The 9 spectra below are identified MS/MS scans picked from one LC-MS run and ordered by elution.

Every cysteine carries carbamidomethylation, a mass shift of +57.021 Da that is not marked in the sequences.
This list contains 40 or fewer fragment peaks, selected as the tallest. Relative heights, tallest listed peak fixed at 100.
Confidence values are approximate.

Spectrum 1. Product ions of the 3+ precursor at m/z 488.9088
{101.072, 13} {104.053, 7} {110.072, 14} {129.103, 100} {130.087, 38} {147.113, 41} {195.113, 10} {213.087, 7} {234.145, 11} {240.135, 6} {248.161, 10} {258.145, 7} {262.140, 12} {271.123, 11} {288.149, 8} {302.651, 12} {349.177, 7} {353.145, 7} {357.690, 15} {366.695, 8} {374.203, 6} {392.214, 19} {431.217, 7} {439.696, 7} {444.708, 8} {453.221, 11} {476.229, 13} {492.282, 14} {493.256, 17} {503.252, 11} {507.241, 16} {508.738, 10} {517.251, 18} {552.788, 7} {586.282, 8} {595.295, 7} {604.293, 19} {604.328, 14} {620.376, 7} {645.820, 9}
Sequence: MRSTKQEPN(+0.98)GTSK - 99%
Source protein: Transmembrane protein 87A (Tmem87a, Q8BXN9)
Peaks accounted for:
101.072 → imm(Q)
104.053 → imm(M)
129.103 → y1-H2O
130.087 → y1-NH3
147.113 → y1
213.087 → internal PN(+0.98)
234.145 → y2
271.123 → b2-NH3
288.149 → b2
302.651 → y6++
357.690 → b6-H2O++
366.695 → b6++
374.203 → y4-H2O
392.214 → y4
431.217 → b7++
476.229 → b4
507.241 → y5
586.282 → y6-H2O
604.293 → y6
604.328 → b5

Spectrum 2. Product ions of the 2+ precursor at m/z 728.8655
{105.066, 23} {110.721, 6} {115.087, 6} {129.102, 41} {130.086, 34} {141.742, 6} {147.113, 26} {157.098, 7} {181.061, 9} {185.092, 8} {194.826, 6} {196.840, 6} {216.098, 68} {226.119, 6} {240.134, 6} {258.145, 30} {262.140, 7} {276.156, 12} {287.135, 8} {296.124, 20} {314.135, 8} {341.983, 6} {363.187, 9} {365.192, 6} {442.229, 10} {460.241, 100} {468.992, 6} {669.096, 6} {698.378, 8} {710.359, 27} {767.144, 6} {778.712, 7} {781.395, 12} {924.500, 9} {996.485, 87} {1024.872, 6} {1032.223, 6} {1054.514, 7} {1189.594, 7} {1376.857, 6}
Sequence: SQAPAGRAAADPSEK via the M+1 peak - 90%
Source protein: FK506-binding protein 15 (Fkbp15, Q6P9Q6)
Peaks accounted for:
129.102 → y1-H2O
130.086 → y1-NH3
147.113 → y1
157.098 → internal PS-CO
185.092 → internal PS
216.098 → b2
226.119 → internal PAG
240.134 → internal APA
258.145 → y2-H2O
276.156 → y2
287.135 → b3
296.124 → internal PSE-H2O
314.135 → internal PSE
363.187 → y3
442.229 → y4-H2O
460.241 → y4
996.485 → b11

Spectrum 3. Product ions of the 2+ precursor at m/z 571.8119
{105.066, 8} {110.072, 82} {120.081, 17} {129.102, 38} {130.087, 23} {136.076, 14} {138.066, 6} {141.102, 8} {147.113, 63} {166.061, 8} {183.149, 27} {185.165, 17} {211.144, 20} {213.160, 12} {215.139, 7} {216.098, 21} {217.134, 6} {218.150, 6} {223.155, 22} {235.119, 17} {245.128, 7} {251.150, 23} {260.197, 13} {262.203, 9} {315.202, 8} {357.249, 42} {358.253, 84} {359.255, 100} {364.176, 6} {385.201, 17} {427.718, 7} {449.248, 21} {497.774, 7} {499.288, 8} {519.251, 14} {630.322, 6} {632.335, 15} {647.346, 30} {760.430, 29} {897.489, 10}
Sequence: FPHLSQERK via the M+1 peak - 99%
Source protein: Large ribosomal subunit protein uL29m (Mrpl47, Q8K2Y7)
Peaks accounted for:
110.072 → imm(H)
120.081 → imm(F)
129.102 → y1-H2O
130.087 → y1-NH3
147.113 → y1
217.134 → a2
245.128 → b2
364.176 → b3-H2O
449.248 → y7++
497.774 → y8++
630.322 → y5-NH3
647.346 → y5
760.430 → y6
897.489 → y7

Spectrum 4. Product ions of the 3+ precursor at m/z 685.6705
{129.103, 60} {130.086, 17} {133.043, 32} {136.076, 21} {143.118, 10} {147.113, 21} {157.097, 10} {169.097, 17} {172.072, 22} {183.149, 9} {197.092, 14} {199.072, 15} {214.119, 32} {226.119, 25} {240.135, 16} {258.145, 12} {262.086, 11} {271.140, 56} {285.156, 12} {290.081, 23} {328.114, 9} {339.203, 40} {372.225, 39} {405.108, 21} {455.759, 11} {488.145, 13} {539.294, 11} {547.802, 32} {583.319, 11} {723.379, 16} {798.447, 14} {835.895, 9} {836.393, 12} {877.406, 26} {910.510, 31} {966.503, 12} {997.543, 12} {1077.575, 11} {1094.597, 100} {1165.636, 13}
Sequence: VNGLCEDTAPSPGRVEPQK via the M+1 peak - 99%
Source protein: Erbin (Erbin, Q80TH2)
Peaks accounted for:
129.103 → y1-H2O
130.086 → y1-NH3
133.043 → imm(C(cam))
147.113 → y1
169.097 → internal AP
172.072 → internal NG
197.092 → b2-NH3
214.119 → b2
226.119 → internal PQ
258.145 → y2-NH3
262.086 → internal CE-CO
271.140 → b3
285.156 → internal NGL
290.081 → internal CE
372.225 → y3
405.108 → internal CED
455.759 → y8++
539.294 → y10-NH3++
547.802 → y10++
583.319 → y11++
835.895 → y15++
836.393 → y15++ isotope
910.510 → y8
997.543 → y9
1077.575 → y10-NH3
1094.597 → y10
1165.636 → y11

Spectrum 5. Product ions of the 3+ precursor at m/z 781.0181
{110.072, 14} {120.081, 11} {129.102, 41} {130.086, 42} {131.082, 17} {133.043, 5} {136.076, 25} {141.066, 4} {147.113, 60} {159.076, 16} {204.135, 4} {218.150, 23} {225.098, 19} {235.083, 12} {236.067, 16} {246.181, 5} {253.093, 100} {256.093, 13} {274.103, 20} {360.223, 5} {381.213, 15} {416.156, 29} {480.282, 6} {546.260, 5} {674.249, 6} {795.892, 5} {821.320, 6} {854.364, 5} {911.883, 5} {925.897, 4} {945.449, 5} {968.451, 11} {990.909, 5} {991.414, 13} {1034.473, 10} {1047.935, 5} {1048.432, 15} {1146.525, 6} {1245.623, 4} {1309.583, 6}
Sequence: ASDMETDRLSGSPACRMDNVK via the M+1 peak - 90%
Source protein: Cordon-bleu protein-like 1 (Cobll1, Q3UMF0)
Peaks accounted for:
129.102 → y1-H2O
130.086 → y1-NH3
131.082 → a2
133.043 → imm(C(cam))
141.066 → b2-H2O
147.113 → y1
159.076 → b2
246.181 → y2
256.093 → b3-H2O
274.103 → b3
360.223 → y3
416.156 → internal SPAC
795.892 → y14++
968.451 → y17++
990.909 → b18++
991.414 → b18++ isotope
1047.935 → b19++
1048.432 → b19++ isotope

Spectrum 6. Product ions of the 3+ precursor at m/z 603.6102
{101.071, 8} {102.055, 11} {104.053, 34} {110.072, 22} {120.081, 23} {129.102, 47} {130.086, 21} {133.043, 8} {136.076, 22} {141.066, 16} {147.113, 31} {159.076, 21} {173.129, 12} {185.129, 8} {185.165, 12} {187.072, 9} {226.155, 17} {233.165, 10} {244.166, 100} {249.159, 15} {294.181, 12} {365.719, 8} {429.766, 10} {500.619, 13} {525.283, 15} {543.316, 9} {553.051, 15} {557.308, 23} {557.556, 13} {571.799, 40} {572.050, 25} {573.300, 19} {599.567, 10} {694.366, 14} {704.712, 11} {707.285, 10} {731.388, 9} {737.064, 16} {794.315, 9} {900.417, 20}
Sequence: GGMGPRMVNLSGCMDPK via the M+2 peak - 90%
Source protein: Ubiquitin-like modifier-activating enzyme ATG7 (Atg7, Q9D906)
Peaks accounted for:
104.053 → imm(M)
129.102 → y1-H2O
130.086 → y1-NH3
133.043 → imm(C(cam))
147.113 → y1
226.155 → y2-H2O
244.166 → y2
707.285 → y6
794.315 → y7
900.417 → b9

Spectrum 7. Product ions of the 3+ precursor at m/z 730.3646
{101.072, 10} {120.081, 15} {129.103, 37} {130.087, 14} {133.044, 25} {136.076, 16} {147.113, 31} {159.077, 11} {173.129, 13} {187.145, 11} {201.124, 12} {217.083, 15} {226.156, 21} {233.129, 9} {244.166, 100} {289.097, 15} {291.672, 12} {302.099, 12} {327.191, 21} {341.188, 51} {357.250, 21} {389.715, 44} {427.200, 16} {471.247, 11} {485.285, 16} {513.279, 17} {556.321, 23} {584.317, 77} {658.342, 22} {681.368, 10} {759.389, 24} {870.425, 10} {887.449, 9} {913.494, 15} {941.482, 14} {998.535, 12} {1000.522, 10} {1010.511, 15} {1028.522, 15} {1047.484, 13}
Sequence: GDRAIAPPYSLCQTGEDLPK via the M+1 peak - 99%
Source protein: OTU domain-containing protein 4 (Otud4, B2RRE7)
Peaks accounted for:
101.072 → imm(Q)
129.103 → y1-H2O
130.087 → y1-NH3
133.044 → imm(C(cam))
136.076 → imm(Y)
147.113 → y1
159.077 → internal TG
173.129 → internal SL-CO
201.124 → internal SL
226.156 → y2-H2O
244.166 → y2
289.097 → internal CQ
302.099 → internal GED
341.188 → b7++
357.250 → y3
389.715 → b8++
471.247 → b9++
485.285 → a5
513.279 → b5
556.321 → a6
584.317 → b6
658.342 → y6
681.368 → b7
759.389 → y7
870.425 → y8-NH3
887.449 → y8
913.494 → a9
941.482 → b9
1000.522 → a10
1010.511 → b10-H2O
1028.522 → b10
1047.484 → y9

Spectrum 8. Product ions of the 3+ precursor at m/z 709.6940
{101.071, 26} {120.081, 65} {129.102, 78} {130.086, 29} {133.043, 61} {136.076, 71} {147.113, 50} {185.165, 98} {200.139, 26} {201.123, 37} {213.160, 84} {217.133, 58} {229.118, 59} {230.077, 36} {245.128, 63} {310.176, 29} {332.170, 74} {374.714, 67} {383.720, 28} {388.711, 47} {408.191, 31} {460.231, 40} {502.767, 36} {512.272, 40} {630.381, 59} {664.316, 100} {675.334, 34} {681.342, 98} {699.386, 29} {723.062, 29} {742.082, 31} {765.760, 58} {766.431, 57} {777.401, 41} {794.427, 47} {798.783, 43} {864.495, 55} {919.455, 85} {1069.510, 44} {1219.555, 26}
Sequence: QPRGQNILDGGAPFYTTYK via the M+1 peak - 90%
Source protein: Alpha-methylacyl-CoA racemase (Amacr, O09174)
Peaks accounted for:
101.071 → a1
120.081 → imm(F)
129.102 → y1-H2O
130.086 → y1-NH3
136.076 → imm(Y)
147.113 → y1
201.123 → internal LD-CO
217.133 → internal PF-CO
229.118 → internal LD
230.077 → internal DGG
245.128 → internal PF
310.176 → y2
332.170 → b6-H2O++
388.711 → b7-H2O++
408.191 → internal PFY
460.231 → y7++
502.767 → b9-H2O++
512.272 → y4
664.316 → b6-NH3
675.334 → y5
681.342 → b6
766.431 → a7
777.401 → b7-NH3
794.427 → b7
919.455 → y7
1219.555 → y11

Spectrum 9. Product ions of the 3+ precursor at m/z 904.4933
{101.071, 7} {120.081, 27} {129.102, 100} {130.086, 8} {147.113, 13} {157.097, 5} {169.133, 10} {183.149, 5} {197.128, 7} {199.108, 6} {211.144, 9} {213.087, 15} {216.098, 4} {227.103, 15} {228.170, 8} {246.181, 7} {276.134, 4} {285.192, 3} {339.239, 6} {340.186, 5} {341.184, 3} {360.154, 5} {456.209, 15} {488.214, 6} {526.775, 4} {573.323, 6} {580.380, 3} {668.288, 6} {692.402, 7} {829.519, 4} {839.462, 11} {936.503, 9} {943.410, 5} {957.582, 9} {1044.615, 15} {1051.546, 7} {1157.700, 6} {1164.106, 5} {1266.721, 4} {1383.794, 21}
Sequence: VGVKPVGSDPDFQPELSGAGSRLAVVK via the M+2 peak - 90%
Source protein: Thioredoxin-like protein 1 (Txnl1, Q8CDN6)
Peaks accounted for:
101.071 → imm(Q)
120.081 → imm(F)
129.102 → a2
130.086 → y1-NH3
147.113 → y1
157.097 → b2
169.133 → internal PV-CO
197.128 → internal PV
199.108 → internal PE-CO
213.087 → internal DP
216.098 → internal SGA
227.103 → internal PE
228.170 → a3
246.181 → y2
276.134 → internal FQ
285.192 → internal GVK
340.186 → internal PEL
341.184 → internal PVGS
360.154 → internal PDF
456.209 → internal PVGSD
488.214 → internal PDFQ
580.380 → b6
692.402 → y14++
829.519 → y8
839.462 → b9
957.582 → y10
1044.615 → y11
1051.546 → b11
1157.700 → y12
1383.794 → y14

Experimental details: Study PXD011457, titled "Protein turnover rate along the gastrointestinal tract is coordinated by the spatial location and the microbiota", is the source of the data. The sample was taken from Mus musculus. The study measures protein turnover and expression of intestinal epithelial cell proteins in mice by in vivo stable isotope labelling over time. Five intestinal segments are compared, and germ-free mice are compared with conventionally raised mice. Sample details: fraction: SAX fraction pH 11. The proteins were cleaved with trypsin. The experiment used HCD for fragmentation.